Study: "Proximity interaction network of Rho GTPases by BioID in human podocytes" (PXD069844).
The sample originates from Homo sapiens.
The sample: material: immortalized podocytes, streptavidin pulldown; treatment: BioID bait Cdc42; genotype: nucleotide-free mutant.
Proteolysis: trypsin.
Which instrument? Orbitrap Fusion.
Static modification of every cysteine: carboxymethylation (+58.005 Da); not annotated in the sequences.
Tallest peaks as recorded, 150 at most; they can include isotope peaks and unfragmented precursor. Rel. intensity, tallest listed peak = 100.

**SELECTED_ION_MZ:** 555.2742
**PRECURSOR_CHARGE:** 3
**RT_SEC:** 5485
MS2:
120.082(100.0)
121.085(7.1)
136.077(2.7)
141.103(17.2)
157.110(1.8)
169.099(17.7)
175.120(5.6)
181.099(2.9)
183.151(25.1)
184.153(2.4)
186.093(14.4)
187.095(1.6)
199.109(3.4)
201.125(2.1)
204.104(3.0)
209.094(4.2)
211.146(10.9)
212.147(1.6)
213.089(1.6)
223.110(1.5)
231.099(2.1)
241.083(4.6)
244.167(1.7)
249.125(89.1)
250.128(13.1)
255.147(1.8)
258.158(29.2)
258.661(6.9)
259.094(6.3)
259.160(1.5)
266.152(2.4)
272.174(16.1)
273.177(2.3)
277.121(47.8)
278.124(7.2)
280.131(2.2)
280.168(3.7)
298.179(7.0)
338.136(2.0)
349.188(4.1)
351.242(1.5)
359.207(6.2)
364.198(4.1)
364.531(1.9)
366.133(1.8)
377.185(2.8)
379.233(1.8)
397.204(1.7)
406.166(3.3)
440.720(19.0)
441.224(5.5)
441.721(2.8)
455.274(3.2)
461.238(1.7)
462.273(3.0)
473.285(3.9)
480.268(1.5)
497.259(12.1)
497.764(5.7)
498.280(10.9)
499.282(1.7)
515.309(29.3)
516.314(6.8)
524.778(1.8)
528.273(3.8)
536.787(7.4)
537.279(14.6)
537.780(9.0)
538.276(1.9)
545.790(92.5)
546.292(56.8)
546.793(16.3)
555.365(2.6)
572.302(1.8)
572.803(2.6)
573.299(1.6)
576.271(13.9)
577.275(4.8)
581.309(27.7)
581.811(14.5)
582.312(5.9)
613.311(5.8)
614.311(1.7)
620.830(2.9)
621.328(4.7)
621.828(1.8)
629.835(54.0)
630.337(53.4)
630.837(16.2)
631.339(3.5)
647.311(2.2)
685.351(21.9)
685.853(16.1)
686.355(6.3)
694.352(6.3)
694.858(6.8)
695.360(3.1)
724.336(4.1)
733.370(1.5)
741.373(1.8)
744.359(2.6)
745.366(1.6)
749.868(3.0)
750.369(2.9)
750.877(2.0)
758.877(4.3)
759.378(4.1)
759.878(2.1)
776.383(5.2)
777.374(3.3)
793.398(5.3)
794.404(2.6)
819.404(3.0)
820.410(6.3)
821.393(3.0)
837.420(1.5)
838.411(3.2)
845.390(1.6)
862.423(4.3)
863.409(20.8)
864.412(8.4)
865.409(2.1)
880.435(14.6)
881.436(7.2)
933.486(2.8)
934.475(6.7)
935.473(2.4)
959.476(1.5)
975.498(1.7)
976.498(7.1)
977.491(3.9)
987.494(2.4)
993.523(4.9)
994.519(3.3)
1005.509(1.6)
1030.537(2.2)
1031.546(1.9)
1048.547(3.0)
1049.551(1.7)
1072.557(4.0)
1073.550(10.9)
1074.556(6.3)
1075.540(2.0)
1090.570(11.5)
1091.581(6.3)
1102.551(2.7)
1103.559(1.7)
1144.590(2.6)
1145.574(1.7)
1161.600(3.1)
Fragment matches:
y1 175.12
y2 272.17
y4 515.31
y4²⁺ 258.16
y6 793.40
y6²⁺ 397.20
y7 880.44
y7²⁺ 440.72
y8 993.52
y8²⁺ 497.26
y9 1090.57
y9²⁺ 545.79
y10 1161.60
y10²⁺ 581.31
y11²⁺ 629.84
y12²⁺ 694.35
y13²⁺ 758.88
b2 277.12
b3 406.17
y1-H2O 157.11
y2-NH3 255.15
y4-NH3 498.28
y5-NH3 613.31
y7-H2O 862.42
y7-NH3 863.41
y8-NH3 976.50
y9-H2O 1072.56
y9-NH3 1073.55
y9-H2O²⁺ 536.79
y9-NH3²⁺ 537.28
y10-NH3 1144.59
y10-H2O²⁺ 572.30
y11-H2O²⁺ 620.83
y11-NH3²⁺ 621.33
y12-H2O²⁺ 685.35
y13-H2O²⁺ 749.87
a2 249.13
PA-CO internal 141.10
PA internal 169.10
PL-CO internal 183.15
LS internal 201.13
PL internal 211.15
EE-CO internal 231.10
EE-H2O internal 241.08
EE internal 259.09
PAP internal 266.15
PLS-H2O internal 280.17
PLS internal 298.18
SYD internal 366.13
PLSYD internal 576.27
Imm-F 120.08
Imm-Y 136.08
Imm-F+i 121.09
PL-CO internal+i 184.15
PL internal+i 212.15
a2+i 250.13
y4²⁺+i 258.66
y4²⁺+2i 259.16
y2+i 273.18
b2+i 278.12
y7²⁺+i 441.22
y7²⁺+2i 441.72
y8²⁺+i 497.76
y4-NH3+i 499.28
y4+i 516.31
y9-NH3²⁺+i 537.78
y9²⁺+i 546.29
y9²⁺+2i 546.79
PLSYD internal+i 577.28
y10²⁺+i 581.81
y10²⁺+2i 582.31
y5-NH3+i 614.31
y11-NH3²⁺+i 621.83
y11²⁺+i 630.34
y11²⁺+2i 630.84
y11²⁺+3i 631.34
y12-H2O²⁺+i 685.85
y12-H2O²⁺+2i 686.36
y12²⁺+i 694.86
y12²⁺+2i 695.36
y13-H2O²⁺+i 750.37
y13-H2O²⁺+2i 750.88
y13²⁺+i 759.38
y13²⁺+2i 759.88
y6+i 794.40
y7-NH3+i 864.41
y7-NH3+2i 865.41
y7+i 881.44
y8+i 994.52
y9-NH3+i 1074.56
y9+i 1091.58
Best hit: FEEPAPLSYDSRPR (confidence 99%)
Modifications: none
Formula: C74H110N20O24
Monoisotopic mass: 1662.8002 Da
Mass error: +0.4 ppm
Share of listed intensity explained: 87%
Bonds covered: 11 of 13
From protein: Tight junction protein 1 (TJP1, Q07157)
Residues: 1132-1145
Neutral mass: 1662.801 Da